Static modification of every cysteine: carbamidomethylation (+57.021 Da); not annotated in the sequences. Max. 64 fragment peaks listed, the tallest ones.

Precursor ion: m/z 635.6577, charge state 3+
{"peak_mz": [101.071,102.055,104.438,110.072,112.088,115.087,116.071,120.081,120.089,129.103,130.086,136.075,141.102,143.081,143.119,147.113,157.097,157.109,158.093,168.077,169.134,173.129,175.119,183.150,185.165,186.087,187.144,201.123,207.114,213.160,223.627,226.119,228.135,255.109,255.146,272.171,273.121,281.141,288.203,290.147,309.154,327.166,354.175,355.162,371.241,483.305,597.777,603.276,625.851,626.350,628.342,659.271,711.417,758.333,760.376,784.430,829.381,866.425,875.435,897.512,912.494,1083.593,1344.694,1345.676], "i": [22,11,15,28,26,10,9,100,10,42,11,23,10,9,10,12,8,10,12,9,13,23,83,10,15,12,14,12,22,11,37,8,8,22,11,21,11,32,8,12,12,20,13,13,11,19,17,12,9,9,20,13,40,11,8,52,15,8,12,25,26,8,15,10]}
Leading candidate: RVGVALDSGGFAVDDRDR, probability 0.90
Modified residues: none; Molecular formula: C79H129N27O28; Theoretical neutral mass: 1903.9500 Da; Mass error: +0.6 ppm; Explained intensity: 41%; Cleavages seen: 7 of 17; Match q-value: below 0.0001; Measured neutral mass: 1903.951 Da
Fragment ions: 175.12: y1, 290.15: y2, 223.63: y3++, 281.14: y4++, 597.78: y11++, 483.31: b5, 711.42: b7, 912.49: b10, 1344.69: b14, 157.11: y1-H2O, 158.09: y1-NH3, 273.12: y2-NH3, 659.27: y5-NH3, 829.38: y7-NH3, 866.43: y17-NH3++, 120.08: b2-NH3++, 228.14: int(GVA), 112.09: Imm-R-NH3
Probable co-eluting peptide: QGSVLGVQEVPR (2+), giving 186.09: b2, 272.17: y2, 371.24: y3, 628.34: y5, 784.43: y7, 897.51: y8

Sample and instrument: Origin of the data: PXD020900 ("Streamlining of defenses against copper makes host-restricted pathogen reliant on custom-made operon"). Organism: Bordetella bronchiseptica. Sample conditions: material: cells; medium: Stainer-Scholte medium. The peptides come from proteins digested with trypsin. Instrument | Q Exactive.